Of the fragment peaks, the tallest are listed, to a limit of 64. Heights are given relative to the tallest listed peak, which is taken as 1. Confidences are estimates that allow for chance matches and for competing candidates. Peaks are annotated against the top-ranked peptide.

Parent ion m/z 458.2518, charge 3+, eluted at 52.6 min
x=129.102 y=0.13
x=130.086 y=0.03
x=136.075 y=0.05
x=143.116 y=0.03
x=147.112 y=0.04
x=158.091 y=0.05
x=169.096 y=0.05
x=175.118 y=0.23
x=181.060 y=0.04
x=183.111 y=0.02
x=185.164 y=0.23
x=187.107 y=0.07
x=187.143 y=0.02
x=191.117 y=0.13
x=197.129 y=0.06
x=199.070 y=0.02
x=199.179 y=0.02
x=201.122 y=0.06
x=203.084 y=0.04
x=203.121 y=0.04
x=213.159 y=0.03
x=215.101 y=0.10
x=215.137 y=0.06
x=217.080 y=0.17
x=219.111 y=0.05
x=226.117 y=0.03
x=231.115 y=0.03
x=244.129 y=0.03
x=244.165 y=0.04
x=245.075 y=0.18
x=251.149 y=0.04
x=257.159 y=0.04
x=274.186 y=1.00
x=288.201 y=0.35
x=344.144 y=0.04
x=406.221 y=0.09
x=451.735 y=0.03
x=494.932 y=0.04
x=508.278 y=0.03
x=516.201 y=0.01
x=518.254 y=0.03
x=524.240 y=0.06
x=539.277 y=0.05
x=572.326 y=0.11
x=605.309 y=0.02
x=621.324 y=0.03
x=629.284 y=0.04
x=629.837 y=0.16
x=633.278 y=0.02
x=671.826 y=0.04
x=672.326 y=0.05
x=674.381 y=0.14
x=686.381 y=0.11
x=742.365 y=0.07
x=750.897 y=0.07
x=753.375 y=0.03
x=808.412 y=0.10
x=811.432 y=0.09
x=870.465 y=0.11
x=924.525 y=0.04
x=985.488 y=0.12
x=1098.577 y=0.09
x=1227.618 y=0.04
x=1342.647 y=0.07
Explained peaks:
175.12  y1
288.20  y2
674.38  y6
811.43  y7
406.22  y7^2
924.53  y8
219.11  b2
158.09  y1-NH3
244.13  y4-NH3^2
191.12  a2
First choice: FAMVIHGITDLR
Confidence in the match: 99%
Modified residues: none
Chemical formula: C62H101N17O16S
Precursor mass error: +0.2 ppm
Bonds covered: 6 of 11
From protein: Phenylalanine--tRNA ligase alpha subunit (PTTT1_LOCUS4558, A0A8J9S2H4)
Neutral mass: 1371.734 Da

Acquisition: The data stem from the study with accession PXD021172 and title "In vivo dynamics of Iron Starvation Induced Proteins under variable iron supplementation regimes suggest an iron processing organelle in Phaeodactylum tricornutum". The sample under study is from Phaeodactylum tricornutum. Digestion protease: trypsin. The mass spectrometer was Q Exactive Plus.